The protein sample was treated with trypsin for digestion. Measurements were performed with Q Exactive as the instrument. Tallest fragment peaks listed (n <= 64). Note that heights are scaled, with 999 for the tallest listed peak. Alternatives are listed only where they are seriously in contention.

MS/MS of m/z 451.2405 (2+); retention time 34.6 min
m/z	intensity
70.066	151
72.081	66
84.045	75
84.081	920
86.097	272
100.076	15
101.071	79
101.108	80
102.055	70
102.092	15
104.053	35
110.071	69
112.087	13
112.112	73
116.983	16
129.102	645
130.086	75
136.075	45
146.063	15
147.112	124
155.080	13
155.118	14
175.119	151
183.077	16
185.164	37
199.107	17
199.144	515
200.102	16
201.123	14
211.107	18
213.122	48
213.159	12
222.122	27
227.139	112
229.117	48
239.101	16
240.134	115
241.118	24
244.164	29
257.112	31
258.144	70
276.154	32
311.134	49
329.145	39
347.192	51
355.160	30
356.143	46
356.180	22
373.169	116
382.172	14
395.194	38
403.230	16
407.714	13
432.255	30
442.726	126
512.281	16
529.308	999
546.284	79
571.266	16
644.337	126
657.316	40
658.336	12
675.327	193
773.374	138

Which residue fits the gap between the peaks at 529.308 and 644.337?
The gap comes to 115.029. The residue that fits is aspartate (D), residue mass 115.027.

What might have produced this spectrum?
KEDPGSLR
Est. probability: 0.99

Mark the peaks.
y1 at 175.119; y4 at 432.255; y5 at 529.308; y6 at 644.337; y7 at 773.374; b2 at 258.144; b3 at 373.169; y5-NH3 at 512.281; b2-H2O at 240.134; b2-NH3 at 241.118; b3-H2O at 355.160; b3-NH3 at 356.143; a1 at 101.108; precursor-NH3^2+ at 442.726; immonium P at 70.066; immonium E-H2O at 84.045; immonium K-NH3 at 84.081; immonium L/I at 86.097; immonium E at 102.055; immonium R-NH3 at 112.087

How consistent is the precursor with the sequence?
The calculated value is m/z 451.2405, and the resulting error is -0.1 ppm.

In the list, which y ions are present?
y1, y4, y5, y6 and y7.